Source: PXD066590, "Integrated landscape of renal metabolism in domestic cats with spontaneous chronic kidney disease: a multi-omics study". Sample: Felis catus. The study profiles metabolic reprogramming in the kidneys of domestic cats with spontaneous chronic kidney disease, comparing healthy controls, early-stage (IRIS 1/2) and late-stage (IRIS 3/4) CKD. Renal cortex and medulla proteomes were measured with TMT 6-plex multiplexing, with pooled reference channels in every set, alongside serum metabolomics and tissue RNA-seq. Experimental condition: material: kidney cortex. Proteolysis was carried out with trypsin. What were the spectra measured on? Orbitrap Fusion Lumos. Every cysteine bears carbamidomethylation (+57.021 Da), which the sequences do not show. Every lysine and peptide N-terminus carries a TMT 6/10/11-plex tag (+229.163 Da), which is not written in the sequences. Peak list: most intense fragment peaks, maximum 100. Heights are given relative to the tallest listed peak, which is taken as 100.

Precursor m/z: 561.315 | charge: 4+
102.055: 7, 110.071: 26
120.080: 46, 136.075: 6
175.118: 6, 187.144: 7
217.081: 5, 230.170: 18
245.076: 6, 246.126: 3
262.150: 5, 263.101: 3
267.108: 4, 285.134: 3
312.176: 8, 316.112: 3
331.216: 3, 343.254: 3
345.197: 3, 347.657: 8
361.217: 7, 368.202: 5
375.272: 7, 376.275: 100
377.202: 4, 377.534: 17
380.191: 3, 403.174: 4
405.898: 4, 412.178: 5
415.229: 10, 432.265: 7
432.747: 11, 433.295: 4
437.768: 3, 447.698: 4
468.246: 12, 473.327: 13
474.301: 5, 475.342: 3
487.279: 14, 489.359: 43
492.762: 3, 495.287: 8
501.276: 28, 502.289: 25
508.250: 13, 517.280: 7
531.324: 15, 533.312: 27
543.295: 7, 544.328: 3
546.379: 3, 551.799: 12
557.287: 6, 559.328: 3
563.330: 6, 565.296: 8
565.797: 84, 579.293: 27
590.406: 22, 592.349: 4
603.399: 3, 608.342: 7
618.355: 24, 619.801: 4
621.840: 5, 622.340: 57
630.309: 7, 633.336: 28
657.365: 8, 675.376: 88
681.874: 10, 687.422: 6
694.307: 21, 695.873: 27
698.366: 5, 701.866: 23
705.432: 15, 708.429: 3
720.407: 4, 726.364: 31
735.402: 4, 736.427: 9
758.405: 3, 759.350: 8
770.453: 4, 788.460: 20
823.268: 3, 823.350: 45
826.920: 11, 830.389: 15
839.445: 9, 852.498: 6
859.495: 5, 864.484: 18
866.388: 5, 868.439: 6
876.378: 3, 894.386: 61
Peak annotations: {"y1 +K": 376.275, "y2 +L": 489.359, "y3 +T": 590.406, "y4 +D": 705.432, "y5 +F": 852.498, "b3 +AGH": 495.287, "b4++ +Q": 312.176, "b5 +L": 736.427, "b6 +Q": 864.484, "b6++": 432.747, "b7++ +H": 501.276, "b8++ +E": 565.797, "b8+++": 377.534, "b9++ +L": 622.340, "b9+++": 415.229, "b10++ +F": 695.873, "b12++ +FD": 826.920, "y4-H2O": 687.422, "b7-NH3++": 492.762, "b8-NH3++": 557.287, "b13-H2O++": 868.439, "a5": 708.429, "int. DT": 217.081, "int. FD": 263.101, "int. HE": 267.108, "int. HEL": 380.191, "int. LQHE": 508.250, "imm. E": 102.055, "imm. H": 110.071, "imm. F": 120.080, "whole tag": 230.170}
Call: AGHQLQHELFFDTLK
Assignment confidence: confident
PTMs: only the fixed ones
Elemental formula: C98[13C]8H162N24[15N]2O27
Cleavages seen: 12 of 14
From protein: Glycine cleavage system P protein (GLDC, A0ABI7X759)
Position in protein: 424-438
Organism: Felis catus
Residues the ladder does not order: A1-H3